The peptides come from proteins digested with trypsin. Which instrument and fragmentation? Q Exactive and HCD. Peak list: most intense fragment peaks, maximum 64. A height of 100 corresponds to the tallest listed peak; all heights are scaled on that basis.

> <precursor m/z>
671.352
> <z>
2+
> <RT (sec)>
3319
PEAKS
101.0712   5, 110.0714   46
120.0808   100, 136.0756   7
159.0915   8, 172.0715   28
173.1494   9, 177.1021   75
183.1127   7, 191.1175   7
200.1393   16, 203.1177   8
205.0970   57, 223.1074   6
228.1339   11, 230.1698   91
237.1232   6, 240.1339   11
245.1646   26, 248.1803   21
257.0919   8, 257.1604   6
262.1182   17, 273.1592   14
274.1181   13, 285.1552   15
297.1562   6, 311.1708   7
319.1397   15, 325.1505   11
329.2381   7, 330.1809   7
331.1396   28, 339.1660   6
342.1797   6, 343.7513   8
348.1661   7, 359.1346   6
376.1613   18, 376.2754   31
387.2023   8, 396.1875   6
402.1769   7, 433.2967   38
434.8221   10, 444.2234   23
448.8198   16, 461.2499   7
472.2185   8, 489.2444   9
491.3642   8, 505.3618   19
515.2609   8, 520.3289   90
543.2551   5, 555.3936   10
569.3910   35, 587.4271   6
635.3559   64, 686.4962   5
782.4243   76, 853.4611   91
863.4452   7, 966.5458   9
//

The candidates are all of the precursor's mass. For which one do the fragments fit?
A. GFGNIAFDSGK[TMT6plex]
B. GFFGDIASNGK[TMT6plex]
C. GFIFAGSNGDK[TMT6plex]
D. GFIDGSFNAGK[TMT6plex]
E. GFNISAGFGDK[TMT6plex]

GFGNIAFDSGK[TMT6plex], candidate A.

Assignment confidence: near certain
Peak annotations:
120.0808 Imm-F
172.0715 int(GN)
177.1021 a2
200.1393 int(NI-CO)
205.0970 b2
228.1339 int(NI)
230.1698 cleaved tag
262.1182 b3
285.1552 int(GNI)
319.1397 int(FGN)
348.1661 a4
359.1346 b4-NH3
376.1613 b4
376.2754 y1
433.2967 y2
461.2499 a5
472.2185 b5-NH3
489.2444 b5
520.3289 y3
543.2551 b6-NH3
635.3559 y4
782.4243 y5
853.4611 y6
966.5458 y7